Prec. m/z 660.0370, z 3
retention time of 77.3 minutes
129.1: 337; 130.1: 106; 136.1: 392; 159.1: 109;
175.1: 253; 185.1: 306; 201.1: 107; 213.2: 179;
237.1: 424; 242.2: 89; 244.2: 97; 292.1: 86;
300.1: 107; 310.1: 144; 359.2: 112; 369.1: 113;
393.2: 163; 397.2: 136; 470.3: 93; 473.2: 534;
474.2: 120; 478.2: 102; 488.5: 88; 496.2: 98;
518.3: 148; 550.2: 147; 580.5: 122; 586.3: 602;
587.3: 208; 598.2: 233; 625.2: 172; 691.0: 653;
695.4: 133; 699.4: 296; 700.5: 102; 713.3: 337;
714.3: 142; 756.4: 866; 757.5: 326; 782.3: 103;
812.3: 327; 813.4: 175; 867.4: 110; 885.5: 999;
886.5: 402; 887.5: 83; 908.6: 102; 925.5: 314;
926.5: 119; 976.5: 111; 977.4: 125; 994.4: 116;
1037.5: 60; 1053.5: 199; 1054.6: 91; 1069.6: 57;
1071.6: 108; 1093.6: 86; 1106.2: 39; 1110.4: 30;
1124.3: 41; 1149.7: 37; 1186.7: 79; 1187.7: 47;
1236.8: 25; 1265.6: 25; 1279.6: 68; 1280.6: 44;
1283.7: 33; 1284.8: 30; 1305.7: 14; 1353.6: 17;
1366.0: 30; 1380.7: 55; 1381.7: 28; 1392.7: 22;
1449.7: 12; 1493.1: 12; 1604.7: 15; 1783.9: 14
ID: VLKEQPPDSVEGLLNALR
P(correct): 99%
Alternatives: none found
Formula: C87H148N24O28
Precursor error: -0.2 ppm
Share of listed intensity explained: 62%
Cleavages seen: 14 of 17
Measured neutral mass: 1977.089 Da
Residues whose order the peaks leave open: V1-L2, K3-E4, A16-L17
Annotation: [(885.5, "y8"), (756.4, "y7"), (691.0, "y13++"), (586.3, "y5"), (473.2, "y4"), (237.1, "y4++"), (886.5, "y8 13C"), (757.5, "y7 13C"), (185.1, "a2"), (699.4, "y6"), (175.1, "y1"), (598.2, "b5"), (587.3, "y5 13C"), (1053.5, "y10-H2O"), (213.2, "b2"), (695.4, "b6"), (977.4, "b9-NH3"), (474.2, "y4 13C"), (994.4, "b9"), (359.2, "y3"), (976.5, "b9-H2O"), (867.4, "y8-H2O"), (1071.6, "y10"), (700.5, "y6 13C"), (470.3, "b4"), (1054.6, "y10-H2O 13C"), (1093.6, "b10"), (1186.7, "y11"), (1279.6, "b12"), (1380.7, "y13"), (1187.7, "y11 13C"), (1280.6, "b12 13C"), (1283.7, "y12"), (1284.8, "y12 13C"), (1381.7, "y13 13C"), (1265.6, "y12-H2O"), (1392.7, "b13")]

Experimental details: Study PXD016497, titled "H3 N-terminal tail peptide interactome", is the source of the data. Source species: Xenopus laevis. Conditions of this sample: material: egg extract; extract: biotinylated H3.3 N-terminal tail peptide pull-down, streptavidin beads. Peptides were generated by digestion with trypsin. Instrument and fragmentation method: Orbitrap Fusion, HCD. Fragment m/z values are accurate only to about 0.5.